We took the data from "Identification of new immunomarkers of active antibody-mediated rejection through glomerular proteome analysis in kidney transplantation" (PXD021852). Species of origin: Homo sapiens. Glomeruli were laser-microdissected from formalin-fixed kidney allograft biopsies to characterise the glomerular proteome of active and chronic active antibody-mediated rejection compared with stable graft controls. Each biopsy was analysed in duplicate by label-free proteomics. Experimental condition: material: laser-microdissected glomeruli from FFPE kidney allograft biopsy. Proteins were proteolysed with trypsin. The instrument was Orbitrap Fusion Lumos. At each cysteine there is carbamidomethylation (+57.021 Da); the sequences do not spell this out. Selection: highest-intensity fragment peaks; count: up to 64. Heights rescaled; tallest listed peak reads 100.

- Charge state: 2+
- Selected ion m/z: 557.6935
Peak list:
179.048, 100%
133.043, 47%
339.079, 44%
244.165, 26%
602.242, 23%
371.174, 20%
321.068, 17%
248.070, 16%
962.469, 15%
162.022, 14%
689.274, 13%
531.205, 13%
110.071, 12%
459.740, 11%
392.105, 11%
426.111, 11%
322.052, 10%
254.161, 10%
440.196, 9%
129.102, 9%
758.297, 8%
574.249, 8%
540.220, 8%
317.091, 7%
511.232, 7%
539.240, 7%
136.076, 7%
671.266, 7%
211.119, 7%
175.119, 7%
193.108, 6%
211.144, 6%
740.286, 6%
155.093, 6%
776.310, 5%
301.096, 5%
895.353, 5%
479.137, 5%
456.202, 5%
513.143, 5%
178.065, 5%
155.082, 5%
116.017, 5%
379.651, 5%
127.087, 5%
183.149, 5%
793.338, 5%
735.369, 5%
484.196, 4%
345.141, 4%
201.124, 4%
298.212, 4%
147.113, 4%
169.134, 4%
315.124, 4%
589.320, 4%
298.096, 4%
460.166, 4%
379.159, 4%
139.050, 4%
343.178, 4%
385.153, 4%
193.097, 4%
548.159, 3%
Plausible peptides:
- PLCCASSCC - 99%
Mods: only the fixed ones
Elemental formula: C40H67N13O16S4
Share of listed intensity explained: 56%
Backbone bonds with an ion: 7 of 8
Fragment annotation:
y1: 179.048
Imm-C(cam): 133.043
y2: 339.079
b5: 602.242
b3: 371.174
y2-H2O: 321.068
internal SC: 248.070
b6: 689.274
b4: 531.205
internal CCA: 392.105
y3: 426.111
b7-H2O: 758.297
a5: 574.249
b6-H2O: 671.266
b2: 211.144
b7: 776.310
internal CCAS: 479.137
y4: 513.143
a2: 183.149
a3: 343.178